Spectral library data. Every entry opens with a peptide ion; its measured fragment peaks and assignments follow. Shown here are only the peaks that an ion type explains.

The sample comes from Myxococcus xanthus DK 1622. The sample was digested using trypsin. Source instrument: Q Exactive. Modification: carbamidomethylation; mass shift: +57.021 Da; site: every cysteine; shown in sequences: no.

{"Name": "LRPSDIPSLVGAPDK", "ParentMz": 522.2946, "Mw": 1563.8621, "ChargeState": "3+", "mass_to_charge": [129.10,130.09,147.11,157.10,167.08,175.12,185.09,201.12,213.09,253.17,262.14,270.19,280.17,298.18,341.18,359.19,430.23,442.25,487.25,569.30,586.31,682.39,699.40,786.43,848.46,866.47,883.49,951.57,979.56], "rel": [29,9,22,14,11,33,15,6,14,11,8,8,6,7,9,59,7,7,32,100,23,46,11,16,14,12,8,5,9], "ann": ["y1-H2O","y1-NH3","y1","int(VG)","int(PS-H2O)","b3-H2O(2+)","int(PS)","int(SL)","int(PD)","b2-NH3","y2","b2","int(IPS-H2O)","int(IPS)","y3-H2O","y3","y4","y9(2+)","y5","b5","y6","b6","y7","y8","b8-H2O","b8","y9","a9","b9"]}
Estimated confidence: 0.99

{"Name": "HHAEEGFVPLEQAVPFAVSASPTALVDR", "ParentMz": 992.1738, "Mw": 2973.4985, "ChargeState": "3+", "mass_to_charge": [211.14,217.13,245.13,275.13,316.17,340.19,415.23,468.24,502.27,539.28,623.80,638.35,687.83,715.89,723.34,771.44,772.88,808.33,858.47,879.40,907.40,929.50,1016.54,1115.61,1117.55,1186.64,1246.58,1430.76,1445.69,1544.75], "rel": [8,11,14,7,23,17,6,26,4,19,6,7,13,8,33,17,4,14,16,6,82,15,32,19,8,12,9,100,9,26], "ann": ["int(PL)","int(PF-CO)","int(PF)","b2","int(PFA)","int(PLE)","int(AVPF)","int(PLEQ)","int(PFAVS)","int(PLEQA)","b11(2+)","int(PLEQAV)","b12(2+)","y14(2+)","b13(2+)","y7","b14(2+)","b7","y8","a8","b8","y9","y10","y11","b10","y12","b11","y14","b13","b14"]}
Estimated confidence: 0.99

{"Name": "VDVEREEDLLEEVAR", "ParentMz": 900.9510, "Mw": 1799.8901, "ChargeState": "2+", "mass_to_charge": [158.09,171.11,175.12,187.11,215.10,229.13,243.13,246.16,345.22,443.21,474.27,679.85,793.90,829.48,857.41,891.95,892.44,944.51,972.43,1073.56,1085.50,1198.59,1202.61,1327.63,1456.68,1626.79], "rel": [3,3,31,3,3,2,2,6,12,65,12,17,100,39,6,7,8,8,37,3,2,2,10,11,8,7], "ann": ["y1-NH3","int(VA)","y1","a2","b2","y2-NH3","int(LE)","y2","y3","b4","y4","y11(2+)","y13(2+)","y7","b7","prec-H2O(2+)","prec-NH3(2+)","y8","b8","y9","b9","b10","y10","b11","b12","b14"]}
Estimated confidence: 0.99

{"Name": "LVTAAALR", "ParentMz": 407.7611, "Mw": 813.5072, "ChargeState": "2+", "mass_to_charge": [72.08,74.06,86.10,112.09,145.10,158.09,173.09,175.12,185.13,185.16,213.16,244.13,271.18,296.20,315.17,342.21,359.24,430.28,501.31,602.36,701.43], "rel": [59,7,100,3,8,6,7,34,2,75,22,3,5,3,10,7,20,16,14,70,6], "ann": ["imm(V)","imm(T)","imm(L/I)","imm(R-NH3)","int(TA-CO)","y1-NH3","int(TA)","y1","int(AL)","a2","b2","int(TAA)","y2-NH3","b3-H2O","int(TAAA)","y3-NH3","y3","y4","y5","y6","y7"]}
Estimated confidence: 0.99

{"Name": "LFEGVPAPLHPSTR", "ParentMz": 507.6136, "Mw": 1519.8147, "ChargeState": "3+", "mass_to_charge": [110.07,120.08,141.10,169.06,169.10,175.12,183.15,187.07,211.14,233.16,249.12,261.16,266.15,277.12,286.14,299.16,334.14,348.20,379.23,404.23,439.75,460.25,488.27,516.30,597.31,710.40,807.45,878.49,975.54], "rel": [25,100,26,5,29,11,12,23,7,81,9,27,5,16,7,26,19,13,6,87,15,61,43,8,24,8,52,10,46], "ann": ["imm(H)","imm(F)","int(PA-CO)","int(EG-H2O)","int(PA)","y1","int(PL-CO)","int(EG)","int(PL)","a2","int(FE-CO)","b2","int(PAP)","int(FE)","int(EGV)","y5(2+)","int(FEG)","int(PLH)","int(PAPL)","y7(2+)","y8(2+)","y4","y9(2+)","int(PAPLH)","y5","y6","y7","y8","y9"]}
Estimated confidence: 0.99